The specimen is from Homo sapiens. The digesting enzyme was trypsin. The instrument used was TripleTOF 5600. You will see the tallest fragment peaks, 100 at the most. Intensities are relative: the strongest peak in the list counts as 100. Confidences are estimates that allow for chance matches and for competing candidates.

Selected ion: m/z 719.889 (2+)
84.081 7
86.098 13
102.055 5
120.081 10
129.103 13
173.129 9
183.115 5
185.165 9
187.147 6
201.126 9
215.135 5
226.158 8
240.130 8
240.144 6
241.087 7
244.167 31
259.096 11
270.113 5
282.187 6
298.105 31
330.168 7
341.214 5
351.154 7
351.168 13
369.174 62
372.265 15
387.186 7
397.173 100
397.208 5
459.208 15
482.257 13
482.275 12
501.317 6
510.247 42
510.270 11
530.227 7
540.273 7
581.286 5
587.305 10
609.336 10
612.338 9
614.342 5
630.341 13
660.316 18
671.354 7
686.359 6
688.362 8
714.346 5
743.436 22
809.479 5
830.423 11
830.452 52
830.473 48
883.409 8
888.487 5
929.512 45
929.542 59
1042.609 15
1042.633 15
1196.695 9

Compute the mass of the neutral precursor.
1437.763 Da; that is (m/z − 1.00728) times 2.

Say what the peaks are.
244.167: y2 +PK; 372.265: y3 +K; 630.341: y5 +EE; 743.436: y6 +I; 830.452: y7 +S; 929.542: y8 +V; 1042.609: y9 +I; 298.105: b3 +(pyro)-QGE; 397.173: b4 +V; 510.247: b5 +I; 609.336: b6 +V; 129.103: y1-H2O; 226.158: y2-H2O; 612.338: y5-H2O; 270.113: a3; 173.129: internal SI-CO; 183.115: internal SI-H2O; 201.126: internal SI; 259.096: internal EE; 330.168: internal SIE; 459.208: internal SIEE; 84.081: immonium K-NH3; 86.098: immonium L/I; 102.055: immonium E

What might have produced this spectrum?
(pyro)-QGEVIVSIEEKPK
Confidence: high, 99%

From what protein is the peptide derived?
Nuclear autoantigenic sperm protein (NASP, P49321), residues 263 to 275.